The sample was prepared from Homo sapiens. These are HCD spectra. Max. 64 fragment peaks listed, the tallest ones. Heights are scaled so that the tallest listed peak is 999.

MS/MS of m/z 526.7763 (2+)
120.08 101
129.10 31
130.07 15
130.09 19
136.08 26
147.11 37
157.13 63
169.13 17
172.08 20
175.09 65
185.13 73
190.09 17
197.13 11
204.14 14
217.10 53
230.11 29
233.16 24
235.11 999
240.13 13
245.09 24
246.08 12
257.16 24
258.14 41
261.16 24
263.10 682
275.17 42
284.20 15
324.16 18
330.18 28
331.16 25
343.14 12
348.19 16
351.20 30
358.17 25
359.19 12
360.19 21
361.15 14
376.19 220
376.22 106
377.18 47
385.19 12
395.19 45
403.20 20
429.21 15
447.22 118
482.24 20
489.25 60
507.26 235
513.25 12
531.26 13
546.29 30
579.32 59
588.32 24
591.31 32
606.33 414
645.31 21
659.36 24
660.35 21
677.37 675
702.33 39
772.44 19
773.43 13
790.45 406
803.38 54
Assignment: DFLAVMTQK, probability 0.99
Modified residues: none
Calculated mass: 1051.5372 Da
Precursor error: +0.8 ppm
Backbone bonds with an ion: 7 of 8
Source protein: Centrin-1 (CETN1, Q12798)
Position in protein: 88-96
Taxon: Homo sapiens
Residues whose order the peaks leave open: D1-F2
Peak identities: a2 at 235.11 | b2 at 263.10 | y6 at 677.37 | y5 at 606.33 | y7 at 790.45 | y4 at 507.26 | b3 at 376.19 | b4 at 447.22 | y3 at 376.22 | imm F at 120.08 | LA internal at 185.13 | LA-CO internal at 157.13 | y4-H2O at 489.25 | y2 at 275.17 | y2-NH3 at 258.14 | y1 at 147.11 | y1-H2O at 129.10 | b5 at 546.29 | TQ internal at 230.11 | y6-H2O++ at 330.18 | b3-H2O at 358.17 | y6-H2O at 659.36 | FL-CO internal at 233.16 | FL internal at 261.16 | y2-H2O at 257.16 | b2-H2O at 245.09 | y5-H2O at 588.32 | AVMT internal at 403.20 | y7-H2O at 772.44 | y1-NH3 at 130.09 | a3 at 348.19 | LAV internal at 284.20 | b4-H2O at 429.21 | MTQ internal at 361.15 | y7-NH3 at 773.43 | MTQ-H2O internal at 343.14